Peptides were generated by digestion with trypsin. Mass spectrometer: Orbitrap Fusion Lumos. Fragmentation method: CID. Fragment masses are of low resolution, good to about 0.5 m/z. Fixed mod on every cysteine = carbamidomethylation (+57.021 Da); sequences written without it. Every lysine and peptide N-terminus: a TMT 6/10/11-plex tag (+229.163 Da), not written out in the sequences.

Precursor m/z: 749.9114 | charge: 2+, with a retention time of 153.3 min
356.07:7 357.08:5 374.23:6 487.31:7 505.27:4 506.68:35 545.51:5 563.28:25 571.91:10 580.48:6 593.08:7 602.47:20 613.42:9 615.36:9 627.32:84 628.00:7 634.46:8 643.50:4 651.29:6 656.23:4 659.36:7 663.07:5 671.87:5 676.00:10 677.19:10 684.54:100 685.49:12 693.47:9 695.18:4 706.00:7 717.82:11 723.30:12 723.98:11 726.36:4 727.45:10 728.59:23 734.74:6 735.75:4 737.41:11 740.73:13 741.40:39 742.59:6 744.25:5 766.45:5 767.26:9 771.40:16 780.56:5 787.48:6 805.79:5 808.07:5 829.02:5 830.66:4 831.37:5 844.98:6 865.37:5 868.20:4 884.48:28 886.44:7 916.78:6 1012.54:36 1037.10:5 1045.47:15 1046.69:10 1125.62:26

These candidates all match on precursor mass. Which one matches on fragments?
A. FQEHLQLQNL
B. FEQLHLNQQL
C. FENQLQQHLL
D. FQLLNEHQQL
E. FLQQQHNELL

A, which is FQEHLQLQNL. Matched ions (b and y): 15 for A, 6 for B, 3 for C, 2 for D and 7 for E.

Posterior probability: 99%
Fragment matches:
684.54  b9^2
627.32  b8^2
1012.54  b6
506.68  b6^2
884.48  b5
1125.62  b7
563.28  b7^2
771.40  b4
740.73  precursor-H2O^2
615.36  y5
634.46  b3
374.23  y3
505.27  b2